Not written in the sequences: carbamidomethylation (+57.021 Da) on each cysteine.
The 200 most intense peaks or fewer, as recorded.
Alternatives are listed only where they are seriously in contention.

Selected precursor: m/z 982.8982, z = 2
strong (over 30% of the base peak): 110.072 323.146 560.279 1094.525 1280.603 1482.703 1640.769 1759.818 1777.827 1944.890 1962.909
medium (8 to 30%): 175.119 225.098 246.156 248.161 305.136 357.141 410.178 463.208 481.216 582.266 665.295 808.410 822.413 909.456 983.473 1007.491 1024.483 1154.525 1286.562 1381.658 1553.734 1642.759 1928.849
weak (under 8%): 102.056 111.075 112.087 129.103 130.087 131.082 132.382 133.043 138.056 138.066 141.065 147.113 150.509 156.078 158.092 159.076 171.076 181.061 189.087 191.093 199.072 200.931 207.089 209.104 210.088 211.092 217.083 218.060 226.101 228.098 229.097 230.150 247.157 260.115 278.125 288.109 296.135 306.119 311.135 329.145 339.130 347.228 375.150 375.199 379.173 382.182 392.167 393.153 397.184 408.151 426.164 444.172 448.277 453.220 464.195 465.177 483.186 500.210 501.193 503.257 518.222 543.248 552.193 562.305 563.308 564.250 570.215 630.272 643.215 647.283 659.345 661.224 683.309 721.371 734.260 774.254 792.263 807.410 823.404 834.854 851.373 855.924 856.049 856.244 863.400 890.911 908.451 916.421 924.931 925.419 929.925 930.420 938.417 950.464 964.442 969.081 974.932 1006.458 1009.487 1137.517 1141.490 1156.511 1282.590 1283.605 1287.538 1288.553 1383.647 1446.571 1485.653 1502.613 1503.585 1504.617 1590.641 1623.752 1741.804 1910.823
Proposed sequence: ESGTSGCMMDTSGTN[Deamidated]TVTK
Conf.: 90%
Chemical formula: C74H125N21O35S3
Monoisotopic mass: 1963.7809 Da
Precursor mass error: +0.5 ppm
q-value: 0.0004
Protein: Variant surface glycoprotein MITAT 1.2 (P26332)
Precursor neutral mass: 1963.782 Da
Residues the ladder does not order: E1-S2, G3-T4, S5-G6, G13-T14
Annotated peaks:
147.113 y1
248.161 y2
347.228 y3
448.277 y4
563.308 y5
721.371 y7
808.410 y8
909.456 y9
1024.483 y10
1286.562 y12
1446.571 y13
1590.641 y15
217.083 b2
375.150 b4
129.103 y1-H2O
130.087 y1-NH3
230.150 y2-H2O
1006.458 y10-H2O
1137.517 y11-H2O
199.072 b2-H2O
357.141 b4-H2O
444.172 b5-H2O
501.193 b6-H2O
661.224 b7-H2O
792.263 b8-H2O
102.056 a1
189.087 a2
133.043 imm C(cam)

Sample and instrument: This sample is of Trypanosoma brucei origin. Experimental condition: material: cells; time: bloodstream form. Proteins were subjected to digestion with trypsin. Acquisition was done on Q Exactive. Multiply charged fragments may be listed at their singly charged m/z, since the data were charge-deconvoluted.